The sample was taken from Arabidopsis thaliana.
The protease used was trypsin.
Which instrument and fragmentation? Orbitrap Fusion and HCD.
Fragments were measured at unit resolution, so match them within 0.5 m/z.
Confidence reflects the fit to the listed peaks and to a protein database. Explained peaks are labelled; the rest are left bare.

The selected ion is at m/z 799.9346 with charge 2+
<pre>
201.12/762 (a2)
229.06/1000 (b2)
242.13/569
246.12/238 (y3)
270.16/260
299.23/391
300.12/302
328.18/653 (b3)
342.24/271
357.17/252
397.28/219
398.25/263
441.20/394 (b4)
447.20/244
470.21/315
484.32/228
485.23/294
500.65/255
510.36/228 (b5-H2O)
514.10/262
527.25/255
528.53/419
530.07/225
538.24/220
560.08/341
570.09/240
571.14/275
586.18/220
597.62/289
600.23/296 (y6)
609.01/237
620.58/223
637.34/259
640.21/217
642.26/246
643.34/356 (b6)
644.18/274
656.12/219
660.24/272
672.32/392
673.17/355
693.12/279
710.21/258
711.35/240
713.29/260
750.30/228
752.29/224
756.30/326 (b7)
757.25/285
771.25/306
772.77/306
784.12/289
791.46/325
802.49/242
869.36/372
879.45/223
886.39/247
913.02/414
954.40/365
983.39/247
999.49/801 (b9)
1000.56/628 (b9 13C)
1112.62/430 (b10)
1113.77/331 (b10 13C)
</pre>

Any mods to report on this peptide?
No, none.

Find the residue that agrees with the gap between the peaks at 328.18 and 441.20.
The separation is 113.02, consistent with leucine or isoleucine (L/I) at residue mass 113.08.

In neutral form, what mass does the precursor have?
It comes to 1597.855 Da, via (m/z − 1.00728) × 2.

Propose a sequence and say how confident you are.
LDVLSDLNEIQLGVA
Confidence: confident, 99%

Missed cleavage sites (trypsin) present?
Count: 0.